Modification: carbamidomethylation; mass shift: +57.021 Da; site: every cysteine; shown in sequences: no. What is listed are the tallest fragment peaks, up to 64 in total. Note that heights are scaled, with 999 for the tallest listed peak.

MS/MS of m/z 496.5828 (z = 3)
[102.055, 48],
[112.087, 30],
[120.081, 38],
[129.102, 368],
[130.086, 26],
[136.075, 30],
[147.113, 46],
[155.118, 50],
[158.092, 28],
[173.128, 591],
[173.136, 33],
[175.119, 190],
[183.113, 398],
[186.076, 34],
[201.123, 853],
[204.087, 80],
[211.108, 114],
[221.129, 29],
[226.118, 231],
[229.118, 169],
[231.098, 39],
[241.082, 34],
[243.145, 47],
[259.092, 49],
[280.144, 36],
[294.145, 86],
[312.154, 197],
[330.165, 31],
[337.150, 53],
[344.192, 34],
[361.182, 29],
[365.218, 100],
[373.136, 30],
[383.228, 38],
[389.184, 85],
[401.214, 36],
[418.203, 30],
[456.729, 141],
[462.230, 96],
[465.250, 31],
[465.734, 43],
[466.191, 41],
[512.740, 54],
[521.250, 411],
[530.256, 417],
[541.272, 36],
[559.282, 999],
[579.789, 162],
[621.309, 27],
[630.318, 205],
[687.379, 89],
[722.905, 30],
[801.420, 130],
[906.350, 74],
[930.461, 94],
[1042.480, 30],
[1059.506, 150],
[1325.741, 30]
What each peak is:
| m/z | ion |
|---|---|
| 102.055 | a(1) |
| 112.087 | imm(R-17) |
| 158.092 | y(1)-17 |
| 175.119 | y(1) |
| 201.123 | a(2) |
| 211.108 | b(2)-18 |
| 229.118 | b(2) |
| 231.098 | int. EE-28 |
| 241.082 | int. EE-18 |
| 243.145 | int. NK |
| 259.092 | int. EE |
| 280.144 | y(5)^2 |
| 312.154 | b(3)-18 |
| 330.165 | b(3) |
| 344.192 | y(6)^2 |
| 361.182 | y(3) |
| 373.136 | int. EEN |
| 401.214 | y(7)^2 |
| 456.729 | y(8)-18^2 |
| 462.230 | y(4) |
| 465.734 | y(8)^2 |
| 521.250 | y(9)-18^2 |
| 530.256 | y(9)^2 |
| 541.272 | y(5)-18 |
| 559.282 | y(5) |
| 579.789 | y(10)^2 |
| 621.309 | y(11)-18^2 |
| 630.318 | y(11)^2 |
| 687.379 | y(6) |
| 801.420 | y(7) |
| 930.461 | y(8) |
| 1042.480 | y(9)-17 |
| 1059.506 | y(9) |
Best hit: EVTVEENKPTGER
Match probability: 0.99
PTMs: none
Chemical formula: C61H102N18O25
Calculated mass: 1486.7264 Da
Error: +0.1 ppm
Matched intensity: 66%
Bond coverage: 10 of 12
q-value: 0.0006
Observed mass: 1486.727 Da
Termini: one end was not made by the enzyme
Order taken from the database: E1-V2, G11-E12

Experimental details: The sample was digested using trypsin. Instrument = Q Exactive HF.